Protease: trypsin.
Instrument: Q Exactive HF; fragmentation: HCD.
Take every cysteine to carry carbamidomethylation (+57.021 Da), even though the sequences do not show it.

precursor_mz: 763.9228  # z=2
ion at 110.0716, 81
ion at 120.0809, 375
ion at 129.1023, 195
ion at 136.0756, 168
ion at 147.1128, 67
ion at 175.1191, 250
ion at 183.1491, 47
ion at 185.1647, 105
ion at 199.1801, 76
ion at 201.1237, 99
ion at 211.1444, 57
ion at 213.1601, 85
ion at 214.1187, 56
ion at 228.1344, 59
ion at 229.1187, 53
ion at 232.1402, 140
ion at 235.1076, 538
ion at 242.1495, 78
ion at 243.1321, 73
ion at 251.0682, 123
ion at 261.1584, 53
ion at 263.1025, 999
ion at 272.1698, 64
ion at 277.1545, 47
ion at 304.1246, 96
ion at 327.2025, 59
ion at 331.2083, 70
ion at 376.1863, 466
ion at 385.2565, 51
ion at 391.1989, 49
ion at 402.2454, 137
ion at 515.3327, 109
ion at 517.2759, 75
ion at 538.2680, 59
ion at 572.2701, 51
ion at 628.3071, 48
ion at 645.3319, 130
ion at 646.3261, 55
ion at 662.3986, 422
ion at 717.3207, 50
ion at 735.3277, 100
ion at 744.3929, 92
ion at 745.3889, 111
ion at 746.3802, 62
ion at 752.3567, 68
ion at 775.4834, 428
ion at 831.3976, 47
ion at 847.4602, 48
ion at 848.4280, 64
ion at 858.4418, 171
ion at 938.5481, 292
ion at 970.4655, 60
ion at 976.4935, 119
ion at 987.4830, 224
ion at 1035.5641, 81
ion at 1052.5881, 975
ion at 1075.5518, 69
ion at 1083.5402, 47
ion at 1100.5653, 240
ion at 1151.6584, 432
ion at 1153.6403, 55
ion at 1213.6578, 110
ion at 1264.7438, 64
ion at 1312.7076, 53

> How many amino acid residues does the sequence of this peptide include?
Its length is 13 residues.

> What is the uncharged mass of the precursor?
Applying (m/z − 1.00728) × 2 yields 1525.831 Da.

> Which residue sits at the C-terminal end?
The residue is arginine (R).

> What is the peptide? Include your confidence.
  DFLVNYIFLAVGR	high, 99%

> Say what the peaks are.
- y1, 175.1191
- y2, 232.1402
- y3, 331.2083
- y4, 402.2454
- y5, 515.3327
- y6, 662.3986
- y7, 775.4834
- y8, 938.5481
- y9, 1052.5881
- y10, 1151.6584
- y11, 1264.7438
- b2, 263.1025
- b3, 376.1863
- b6, 752.3567
- y9-NH3, 1035.5641
- b5-NH3, 572.2701
- b6-NH3, 735.3277
- a2, 235.1076
- internal-LV-CO, 185.1647
- internal-LV, 213.1601
- internal-VN, 214.1187
- internal-AVG, 228.1344
- internal-FL, 261.1584
- internal-YI, 277.1545
- internal-LVN, 327.2025
- internal-NYI, 391.1989
- internal-NYIF, 538.2680
- imm F, 120.0809
- imm Y, 136.0756
Likely co-fragmented peptide: FDVNTSAIQVLIENVQNLDR, charge 3, m/z 763.40; its peaks: y4 517.2759, y5 645.3319, y7 858.4418, y8 987.4830, y9 1100.5653, y10 1213.6578